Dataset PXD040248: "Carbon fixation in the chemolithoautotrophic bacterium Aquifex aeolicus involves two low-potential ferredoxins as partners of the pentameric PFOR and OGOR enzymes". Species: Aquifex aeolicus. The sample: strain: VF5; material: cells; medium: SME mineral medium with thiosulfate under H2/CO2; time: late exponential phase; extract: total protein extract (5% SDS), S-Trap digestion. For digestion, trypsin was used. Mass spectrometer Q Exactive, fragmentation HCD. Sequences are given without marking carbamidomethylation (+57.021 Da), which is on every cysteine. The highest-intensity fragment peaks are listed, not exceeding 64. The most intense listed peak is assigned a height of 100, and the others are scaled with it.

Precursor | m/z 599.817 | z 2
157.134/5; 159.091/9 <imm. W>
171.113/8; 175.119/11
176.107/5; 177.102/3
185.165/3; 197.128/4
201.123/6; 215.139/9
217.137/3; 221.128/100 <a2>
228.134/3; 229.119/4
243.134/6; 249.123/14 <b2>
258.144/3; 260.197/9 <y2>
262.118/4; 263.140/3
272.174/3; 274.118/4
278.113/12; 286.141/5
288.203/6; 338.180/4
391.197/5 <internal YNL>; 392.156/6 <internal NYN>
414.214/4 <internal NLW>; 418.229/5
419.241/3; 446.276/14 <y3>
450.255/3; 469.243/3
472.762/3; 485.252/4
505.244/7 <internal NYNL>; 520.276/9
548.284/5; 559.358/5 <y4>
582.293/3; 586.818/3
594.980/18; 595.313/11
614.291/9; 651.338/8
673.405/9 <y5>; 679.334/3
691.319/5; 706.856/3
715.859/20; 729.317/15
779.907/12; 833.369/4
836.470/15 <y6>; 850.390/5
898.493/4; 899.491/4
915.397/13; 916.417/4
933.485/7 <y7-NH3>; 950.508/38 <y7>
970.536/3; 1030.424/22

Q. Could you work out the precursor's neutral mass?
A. M = (m/z − 1.00728) × 2 = 1197.619 Da.

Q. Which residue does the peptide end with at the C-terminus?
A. K (lysine).

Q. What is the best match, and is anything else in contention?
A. TFNYNLWLK
Probability: 99%
Lower-ranked matches: none found

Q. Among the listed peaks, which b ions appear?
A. b2.

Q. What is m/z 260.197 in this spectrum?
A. That's y2 at m/z 260.197, in other words the last 2 residues (LK), charge 1+.